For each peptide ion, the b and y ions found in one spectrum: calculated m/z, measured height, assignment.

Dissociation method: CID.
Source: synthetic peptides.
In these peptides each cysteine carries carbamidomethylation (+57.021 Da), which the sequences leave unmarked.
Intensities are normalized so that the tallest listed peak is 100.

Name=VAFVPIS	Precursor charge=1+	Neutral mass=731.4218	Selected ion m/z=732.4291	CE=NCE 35
│ mass/charge │ relative abundance (%) │ Annotation │
│ 219.134 │ 3 │ y2 │
│ 316.187 │ 100 │ y3 │
│ 318.181 │ 22 │ b3 │
│ 415.255 │ 10 │ y4 │
│ 417.250 │ 41 │ b4 │
│ 514.302 │ 6 │ b5 │
│ 562.324 │ 4 │ y5 │
│ 627.386 │ 33 │ b6 │
│ 633.361 │ 3 │ y6 │

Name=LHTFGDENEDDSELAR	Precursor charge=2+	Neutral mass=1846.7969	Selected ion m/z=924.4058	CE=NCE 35
│ mass/charge │ relative abundance (%) │ Annotation │
│ 352.198 │ 14 │ b3 │
│ 359.240 │ 6 │ y3 │
│ 488.283 │ 4 │ y4 │
│ 499.266 │ 2 │ b4 │
│ 556.288 │ 5 │ b5 │
│ 575.315 │ 39 │ y5 │
│ 637.252 │ 2 │ b11++ │
│ 671.315 │ 19 │ b6 │
│ 675.276 │ 2 │ y12++ │
│ 690.342 │ 27 │ y6 │
│ 745.289 │ 1 │ b13++ │
│ 748.810 │ 2 │ y13++ │
│ 799.334 │ 10 │ y14++ │
│ 800.357 │ 16 │ b7 │
│ 801.831 │ 2 │ b14++ │
│ 805.369 │ 16 │ y7 │
│ 867.864 │ 43 │ y15++ │
│ 914.400 │ 8 │ b8 │
│ 934.411 │ 10 │ y8 │
│ 1043.443 │ 9 │ b9 │
│ 1048.454 │ 28 │ y9 │
│ 1158.470 │ 17 │ b10 │
│ 1177.497 │ 44 │ y10 │
│ 1273.497 │ 28 │ b11 │
│ 1292.524 │ 19 │ y11 │
│ 1349.545 │ 54 │ y12 │
│ 1360.529 │ 3 │ b12 │
│ 1489.571 │ 7 │ b13 │
│ 1496.614 │ 65 │ y13 │
│ 1597.661 │ 100 │ y14 │
│ 1602.655 │ 5 │ b14 │
│ 1673.693 │ 4 │ b15 │

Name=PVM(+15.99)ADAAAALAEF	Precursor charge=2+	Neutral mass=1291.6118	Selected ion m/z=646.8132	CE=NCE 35
│ mass/charge │ relative abundance (%) │ Annotation │
│ 295.129 │ 18 │ y2 │
│ 366.166 │ 24 │ y3 │
│ 479.250 │ 42 │ y4 │
│ 530.228 │ 6 │ b5 │
│ 550.287 │ 42 │ y5 │
│ 601.265 │ 18 │ b6 │
│ 621.324 │ 27 │ y6 │
│ 672.302 │ 30 │ b7 │
│ 692.361 │ 9 │ y7 │
│ 743.339 │ 45 │ b8 │
│ 814.376 │ 85 │ b9 │
│ 927.460 │ 100 │ b10 │
│ 998.498 │ 58 │ b11 │
│ 1127.540 │ 15 │ b12 │

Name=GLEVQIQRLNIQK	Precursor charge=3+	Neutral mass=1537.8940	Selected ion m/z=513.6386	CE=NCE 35
│ mass/charge │ relative abundance (%) │ Annotation │
│ 171.113 │ 7 │ b2 │
│ 300.155 │ 4 │ b3 │
│ 386.245 │ 3 │ y6++ │
│ 399.224 │ 3 │ b4 │
│ 450.275 │ 9 │ y7++ │
│ 462.767 │ 2 │ b8++ │
│ 502.298 │ 4 │ y4 │
│ 506.817 │ 8 │ y8++ │
│ 570.846 │ 17 │ y9++ │
│ 576.330 │ 1 │ b10++ │
│ 615.382 │ 2 │ y5 │
│ 620.380 │ 37 │ y10++ │
│ 632.872 │ 1 │ b11++ │
│ 640.366 │ 2 │ b6 │
│ 684.902 │ 100 │ y11++ │
│ 696.902 │ 8 │ b12++ │

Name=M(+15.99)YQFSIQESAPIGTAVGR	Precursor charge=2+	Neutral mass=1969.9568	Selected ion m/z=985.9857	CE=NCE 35
│ mass/charge │ relative abundance (%) │ Annotation │
│ 311.106 │ 1 │ b2 │
│ 331.209 │ 2 │ y3 │
│ 402.246 │ 4 │ y4 │
│ 439.165 │ 7 │ b3 │
│ 503.294 │ 2 │ y5 │
│ 560.315 │ 21 │ y6 │
│ 586.233 │ 6 │ b4 │
│ 673.265 │ 4 │ b5 │
│ 766.907 │ 1 │ y15++ │
│ 770.452 │ 100 │ y8 │
│ 786.349 │ 7 │ b6 │
│ 830.936 │ 5 │ y16++ │
│ 841.489 │ 27 │ y9 │
│ 912.468 │ 2 │ y17++ │
│ 914.408 │ 9 │ b7 │
│ 928.521 │ 31 │ y10 │
│ 1043.450 │ 12 │ b8 │
│ 1057.564 │ 21 │ y11 │
│ 1130.482 │ 11 │ b9 │
│ 1185.622 │ 40 │ y12 │
│ 1201.519 │ 34 │ b10 │
│ 1298.572 │ 14 │ b11 │
│ 1385.738 │ 19 │ y14 │
│ 1411.656 │ 10 │ b12 │
│ 1468.678 │ 3 │ b13 │
│ 1532.807 │ 12 │ y15 │
│ 1569.725 │ 4 │ b14 │
│ 1640.762 │ 3 │ b15 │
│ 1660.865 │ 2 │ y16 │
│ 1739.831 │ 11 │ b16 │
│ 1796.852 │ 2 │ b17 │

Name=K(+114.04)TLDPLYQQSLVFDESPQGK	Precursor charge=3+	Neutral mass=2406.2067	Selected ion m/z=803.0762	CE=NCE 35
│ mass/charge │ relative abundance (%) │ Annotation │
│ 332.193 │ 2 │ y3 │
│ 344.193 │ 1 │ b2 │
│ 429.246 │ 42 │ y4 │
│ 454.211 │ 1 │ y8++ │
│ 457.277 │ 5 │ b3 │
│ 473.256 │ 4 │ b7++ │
│ 503.746 │ 2 │ y9++ │
│ 516.278 │ 35 │ y5 │
│ 537.285 │ 6 │ b8++ │
│ 560.288 │ 2 │ y10++ │
│ 572.304 │ 15 │ b4 │
│ 601.314 │ 16 │ b9++ │
│ 603.804 │ 1 │ y11++ │
│ 645.320 │ 35 │ y6 │
│ 667.833 │ 4 │ y12++ │
│ 669.357 │ 3 │ b5 │
│ 701.372 │ 39 │ b11++ │
│ 731.862 │ 5 │ y13++ │
│ 750.906 │ 75 │ b12++ │
│ 760.347 │ 39 │ y7 │
│ 782.441 │ 12 │ b6 │
│ 813.394 │ 3 │ y14++ │
│ 824.441 │ 18 │ b13++ │
│ 881.954 │ 11 │ b14++ │
│ 907.416 │ 100 │ y8 │
│ 918.462 │ 7 │ y16++ │
│ 945.504 │ 18 │ b7 │
│ 946.475 │ 30 │ b15++ │
│ 975.976 │ 6 │ y17++ │
│ 1006.484 │ 57 │ y9 │
│ 1032.518 │ 2 │ y18++ │
│ 1038.518 │ 2 │ b17++ │
│ 1073.563 │ 6 │ b8 │
│ 1083.042 │ 2 │ y19++ │
│ 1102.547 │ 12 │ b18++ │
│ 1119.568 │ 11 │ y10 │
│ 1131.058 │ 11 │ b19++ │
│ 1201.621 │ 3 │ b9 │
│ 1206.600 │ 10 │ y11 │
│ 1288.653 │ 2 │ b10 │
│ 1334.659 │ 3 │ y12 │
│ 1401.737 │ 3 │ b11 │
│ 1500.806 │ 1 │ b12 │